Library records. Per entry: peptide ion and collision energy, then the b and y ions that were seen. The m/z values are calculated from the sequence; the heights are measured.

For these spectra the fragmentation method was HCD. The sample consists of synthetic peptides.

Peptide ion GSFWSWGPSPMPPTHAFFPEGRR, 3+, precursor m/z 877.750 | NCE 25
mz 175.119 I 3 label y1
mz 307.672 I 2 label y5++
mz 381.206 I 3 label y6++
mz 454.741 I 2 label y7++
mz 478.208 I 3 label b4
mz 490.259 I 2 label y8++
mz 558.789 I 3 label y9++
mz 565.241 I 5 label b5
mz 657.839 I 2 label y11++
mz 706.365 I 20 label y12++
mz 751.320 I 4 label b6
mz 808.341 I 5 label b7
mz 820.412 I 11 label y14++
mz 863.928 I 2 label y15++
mz 912.454 I 82 label y16++
mz 940.965 I 100 label y17++
mz 1034.005 I 44 label y18++
mz 1077.521 I 38 label y19++
mz 1122.504 I 2 label b20++
mz 1170.560 I 6 label y20++
mz 1220.519 I 3 label b11

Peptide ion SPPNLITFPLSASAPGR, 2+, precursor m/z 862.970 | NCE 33
mz 175.119 I 2 label y1
mz 185.092 I 26 label b2
mz 282.145 I 5 label b3
mz 329.193 I 14 label y3
mz 396.188 I 14 label b4
mz 400.230 I 4 label y4
mz 487.262 I 5 label y5
mz 509.272 I 34 label b5
mz 558.299 I 4 label y6
mz 622.356 I 18 label b6
mz 645.331 I 7 label y7
mz 723.404 I 3 label b7
mz 758.416 I 4 label y8
mz 770.928 I 3 label y15++
mz 819.454 I 42 label y16++
mz 855.468 I 81 label y9
mz 870.472 I 5 label b8
mz 1002.537 I 39 label y10
mz 1103.584 I 100 label y11
mz 1216.668 I 48 label y12
mz 1329.753 I 11 label y13
mz 1443.795 I 8 label y14
mz 1540.848 I 41 label y15

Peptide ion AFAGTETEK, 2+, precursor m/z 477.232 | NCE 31
mz 147.113 I 6 label y1
mz 219.113 I 41 label b2
mz 276.155 I 5 label y2
mz 290.150 I 3 label b3
mz 377.203 I 14 label y3
mz 441.714 I 2 label y8++
mz 506.246 I 4 label y4
mz 607.293 I 7 label y5
mz 664.315 I 43 label y6
mz 735.352 I 100 label y7
mz 882.420 I 5 label y8

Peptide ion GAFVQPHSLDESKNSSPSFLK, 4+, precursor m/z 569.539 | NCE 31
mz 129.066 I 32 label b2
mz 147.113 I 24 label y1
mz 260.197 I 13 label y2
mz 276.134 I 25 label b3
mz 296.179 I 3 label y5++
mz 375.203 I 22 label b4
mz 407.265 I 6 label y3
mz 494.297 I 3 label y4
mz 504.280 I 6 label y9++
mz 533.258 I 3 label b15+++
mz 547.796 I 18 label y10++
mz 559.281 I 21 label y15+++
mz 591.350 I 32 label y5
mz 591.632 I 54 label y16+++
mz 612.317 I 12 label y11++
mz 623.631 I 4 label b18+++
mz 634.318 I 7 label y17+++
mz 667.341 I 13 label y18+++
mz 669.830 I 7 label y12++
mz 678.382 I 13 label y6
mz 710.348 I 2 label b20+++
mz 716.364 I 17 label y19+++
mz 726.372 I 5 label y13++
mz 765.414 I 25 label y7
mz 769.888 I 24 label y14++
mz 799.384 I 2 label b15++
mz 838.418 I 22 label y15++
mz 879.457 I 41 label y8
mz 886.944 I 100 label y16++
mz 950.974 I 3 label y17++
mz 1007.552 I 3 label y9
mz 1094.584 I 3 label y10
mz 1223.627 I 2 label y11
mz 1338.654 I 3 label y12
mz 1451.738 I 3 label y13
mz 1538.770 I 5 label y14

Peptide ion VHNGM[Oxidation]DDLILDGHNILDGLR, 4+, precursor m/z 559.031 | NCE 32
mz 175.119 I 8 label y1
mz 237.135 I 7 label b2
mz 278.121 I 2 label b5++
mz 335.634 I 6 label b6++
mz 345.224 I 29 label y3
mz 351.178 I 3 label b3
mz 393.148 I 20 label b7++
mz 408.199 I 3 label b4
mz 449.690 I 4 label b8++
mz 460.251 I 15 label y4
mz 469.264 I 15 label y8++
mz 497.775 I 23 label y9++
mz 555.289 I 43 label y10++
mz 573.336 I 20 label y5
mz 611.831 I 100 label y11++
mz 668.373 I 40 label y12++
mz 670.261 I 5 label b6
mz 686.420 I 11 label y6
mz 724.915 I 6 label y13++
mz 774.349 I 3 label b14++
mz 782.428 I 2 label y14++
mz 785.288 I 40 label b7
mz 800.462 I 24 label y7
mz 898.372 I 36 label b8
mz 937.521 I 2 label y8
mz 994.543 I 4 label y9
mz 1011.456 I 5 label b9
mz 1109.570 I 6 label y10
mz 1222.654 I 1 label y11

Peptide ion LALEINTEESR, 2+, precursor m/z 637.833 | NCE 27
mz 175.119 I 2 label y1
mz 185.128 I 62 label b2
mz 262.151 I 11 label y2
mz 298.213 I 27 label b3
mz 391.194 I 7 label y3
mz 424.709 I 5 label y7++
mz 427.255 I 46 label b4
mz 489.230 I 3 label y8++
mz 520.236 I 12 label y4
mz 540.339 I 9 label b5
mz 545.772 I 39 label y9++
mz 581.291 I 5 label y10++
mz 621.284 I 23 label y5
mz 654.382 I 2 label b6
mz 735.327 I 96 label y6
mz 848.411 I 100 label y7
mz 977.453 I 77 label y8
mz 1090.537 I 48 label y9
mz 1161.575 I 14 label y10

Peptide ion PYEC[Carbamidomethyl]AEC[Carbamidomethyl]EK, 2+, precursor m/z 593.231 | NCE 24
mz 261.123 I 44 label b2
mz 390.166 I 22 label b3
mz 636.266 I 11 label y5
mz 796.296 I 44 label y6
mz 925.339 I 100 label y7
mz 1088.402 I 44 label y8

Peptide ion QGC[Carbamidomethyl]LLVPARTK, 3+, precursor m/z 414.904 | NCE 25
mz 147.113 I 2 label y1
mz 186.087 I 1 label b2
mz 286.679 I 62 label y5++
mz 336.214 I 12 label y6++
mz 346.118 I 2 label b3
mz 392.756 I 4 label y7++
mz 404.262 I 1 label y3
mz 449.298 I 3 label y8++
mz 459.202 I 13 label b4
mz 475.299 I 5 label y4
mz 529.313 I 1 label y9++
mz 557.824 I 2 label y10++
mz 572.286 I 17 label b5
mz 572.352 I 100 label y5
mz 671.420 I 7 label y6
mz 784.504 I 2 label y7

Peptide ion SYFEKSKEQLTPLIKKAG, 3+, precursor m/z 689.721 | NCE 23
mz 147.076 I 6 label y2
mz 251.103 I 39 label b2
mz 275.171 I 23 label y3
mz 363.747 I 39 label y7++
mz 398.171 I 10 label b3
mz 403.266 I 10 label y4
mz 414.271 I 13 label y8++
mz 516.350 I 6 label y5
mz 527.214 I 6 label b4
mz 534.842 I 3 label y10++
mz 564.272 I 6 label b9++
mz 620.814 I 13 label b10++
mz 671.338 I 52 label b11++
mz 706.927 I 16 label y13++
mz 726.487 I 100 label y7
mz 770.975 I 13 label y14++
mz 776.406 I 6 label b13++
mz 827.535 I 19 label y8
mz 832.948 I 6 label b14++
mz 870.436 I 6 label b7
mz 896.996 I 13 label b15++
mz 909.030 I 32 label y16++
mz 999.478 I 3 label b8
mz 1240.621 I 6 label b10
mz 1341.668 I 6 label b11

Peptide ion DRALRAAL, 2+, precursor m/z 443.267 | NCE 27
mz 132.102 I 5 label y1
mz 203.139 I 3 label y2
mz 272.135 I 3 label b2
mz 306.682 I 6 label b5++
mz 342.201 I 2 label b6++
mz 377.720 I 5 label b7++
mz 385.753 I 100 label y7++
mz 430.277 I 2 label y4
mz 456.257 I 2 label b4
mz 543.361 I 4 label y5
mz 614.398 I 14 label y6

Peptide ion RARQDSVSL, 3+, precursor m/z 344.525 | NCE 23
mz 132.102 I 23 label y1
mz 219.134 I 14 label y2
mz 314.170 I 25 label b5++
mz 357.686 I 40 label b6++
mz 407.220 I 47 label b7++
mz 450.736 I 100 label b8++

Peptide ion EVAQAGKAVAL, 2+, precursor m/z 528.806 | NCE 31
mz 132.102 I 83 label y1
mz 203.139 I 97 label y2
mz 229.118 I 72 label b2
mz 300.155 I 18 label b3
mz 499.251 I 13 label b5
mz 558.361 I 55 label y6
mz 629.398 I 100 label y7
mz 755.405 I 58 label b8
mz 757.457 I 23 label y8
mz 828.494 I 69 label y9
mz 854.473 I 38 label b9
mz 925.510 I 11 label b10

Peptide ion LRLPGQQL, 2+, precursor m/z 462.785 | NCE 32
mz 132.102 I 21 label y1
mz 240.668 I 2 label b4++
mz 260.160 I 8 label y2
mz 269.179 I 11 label b5++
mz 270.192 I 48 label b2
mz 333.208 I 29 label b6++
mz 383.277 I 58 label b3
mz 397.238 I 8 label b7++
mz 480.329 I 4 label b4
mz 537.351 I 67 label b5
mz 542.293 I 8 label y5
mz 655.377 I 3 label y6
mz 665.409 I 100 label b6
mz 793.468 I 26 label b7
mz 811.478 I 4 label y7